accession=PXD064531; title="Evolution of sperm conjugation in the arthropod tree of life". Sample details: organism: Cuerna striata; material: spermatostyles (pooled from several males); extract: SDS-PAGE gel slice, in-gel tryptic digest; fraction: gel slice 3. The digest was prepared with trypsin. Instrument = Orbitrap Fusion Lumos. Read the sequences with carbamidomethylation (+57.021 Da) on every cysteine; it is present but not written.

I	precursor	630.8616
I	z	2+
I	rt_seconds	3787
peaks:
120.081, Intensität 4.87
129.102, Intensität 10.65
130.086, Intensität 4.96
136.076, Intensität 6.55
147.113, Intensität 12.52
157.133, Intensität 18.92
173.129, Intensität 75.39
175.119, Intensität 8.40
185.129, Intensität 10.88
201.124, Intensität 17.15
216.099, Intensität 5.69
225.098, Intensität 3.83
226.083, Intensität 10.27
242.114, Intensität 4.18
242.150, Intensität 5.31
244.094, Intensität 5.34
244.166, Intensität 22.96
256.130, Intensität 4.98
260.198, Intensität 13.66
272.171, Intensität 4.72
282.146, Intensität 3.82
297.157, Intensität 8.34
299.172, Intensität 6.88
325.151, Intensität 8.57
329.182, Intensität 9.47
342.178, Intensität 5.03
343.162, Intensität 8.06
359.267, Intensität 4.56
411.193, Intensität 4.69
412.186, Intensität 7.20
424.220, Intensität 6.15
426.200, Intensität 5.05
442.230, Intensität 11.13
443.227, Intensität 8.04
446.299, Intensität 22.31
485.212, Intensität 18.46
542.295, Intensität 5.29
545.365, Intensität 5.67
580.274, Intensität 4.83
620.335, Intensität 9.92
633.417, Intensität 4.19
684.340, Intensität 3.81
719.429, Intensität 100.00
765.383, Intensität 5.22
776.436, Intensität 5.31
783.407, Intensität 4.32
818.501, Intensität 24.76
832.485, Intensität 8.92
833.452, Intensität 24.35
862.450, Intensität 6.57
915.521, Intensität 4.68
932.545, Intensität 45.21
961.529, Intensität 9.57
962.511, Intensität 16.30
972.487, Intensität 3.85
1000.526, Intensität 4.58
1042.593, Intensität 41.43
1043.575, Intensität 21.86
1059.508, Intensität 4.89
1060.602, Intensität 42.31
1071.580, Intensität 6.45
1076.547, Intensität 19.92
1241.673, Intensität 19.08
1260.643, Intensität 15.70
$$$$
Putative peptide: SIQNVSSVSVLK [almost certain]
Elemental formula: C54H97N15O19 | Calculated monoisotopic mass: 1259.7085 Da | Precursor error: +0.1 ppm | Intensity explained: 57% | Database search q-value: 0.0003 | Source protein: Leucine-rich repeat-containing protein 51 (g.16398, A0A1B6GS89) | Measured neutral mass: 1259.709 Da | Peptide ends: one end was not made by the enzyme | Order not shown by the fragments: S1-I2
Peak annotations: y1-18 (129.102); y1-17 (130.086); y1 (147.113); a2 (173.129); b2 (201.124); int. IQ (242.150); y2 (260.198); b3 (329.182); int. QNV (342.178); y3 (359.267); b4-17 (426.200); b4 (443.227); y4 (446.299); b5 (542.295); y5 (545.365); y7 (719.429); y8 (818.501); y9-17 (915.521); y9 (932.545); y10-18 (1042.593); y10-17 (1043.575); y10 (1060.602)